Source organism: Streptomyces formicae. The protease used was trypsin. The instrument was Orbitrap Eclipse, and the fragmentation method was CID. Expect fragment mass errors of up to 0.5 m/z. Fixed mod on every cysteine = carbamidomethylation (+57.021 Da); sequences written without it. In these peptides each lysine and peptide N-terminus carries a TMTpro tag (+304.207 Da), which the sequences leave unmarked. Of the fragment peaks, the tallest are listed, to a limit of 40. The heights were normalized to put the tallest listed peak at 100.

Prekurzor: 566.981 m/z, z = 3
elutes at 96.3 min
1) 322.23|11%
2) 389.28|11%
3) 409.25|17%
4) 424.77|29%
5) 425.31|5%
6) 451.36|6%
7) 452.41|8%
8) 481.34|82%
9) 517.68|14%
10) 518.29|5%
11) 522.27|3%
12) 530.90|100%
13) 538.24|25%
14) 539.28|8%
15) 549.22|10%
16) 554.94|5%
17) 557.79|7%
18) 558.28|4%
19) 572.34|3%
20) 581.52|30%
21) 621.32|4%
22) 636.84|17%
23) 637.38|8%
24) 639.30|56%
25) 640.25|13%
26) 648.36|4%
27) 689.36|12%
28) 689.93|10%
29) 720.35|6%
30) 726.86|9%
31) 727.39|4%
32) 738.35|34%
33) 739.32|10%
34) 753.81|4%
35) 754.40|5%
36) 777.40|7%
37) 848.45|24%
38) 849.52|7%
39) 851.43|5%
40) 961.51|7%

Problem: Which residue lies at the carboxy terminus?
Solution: Arginine, i.e. R.

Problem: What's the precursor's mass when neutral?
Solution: Taking the proton mass 1.00728 off the m/z and then multiplying by 3 gives 1697.921 Da.

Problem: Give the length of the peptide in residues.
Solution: Residues: 12.

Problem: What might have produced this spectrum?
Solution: ETLEALVTESFR [very likely, 95%]

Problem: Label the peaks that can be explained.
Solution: y2 at 322.23, y3 at 409.25, y4 at 538.24, y5 at 639.30, y6 at 738.35, y7 at 851.43, b3 at 648.36, b4 at 777.40, b4++ at 389.28, b5 at 848.45, b5++ at 424.77, b6 at 961.51, b6++ at 481.34, b7++ at 530.90, b8++ at 581.52, b10++ at 689.36, y5-H2O at 621.32, y6-H2O at 720.35, b8-H2O++ at 572.34, b9-H2O++ at 636.84, y4 M+1 at 539.28, y5 M+1 at 640.25, y6 M+1 at 739.32, b5 M+1 at 849.52

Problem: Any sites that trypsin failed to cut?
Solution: None present.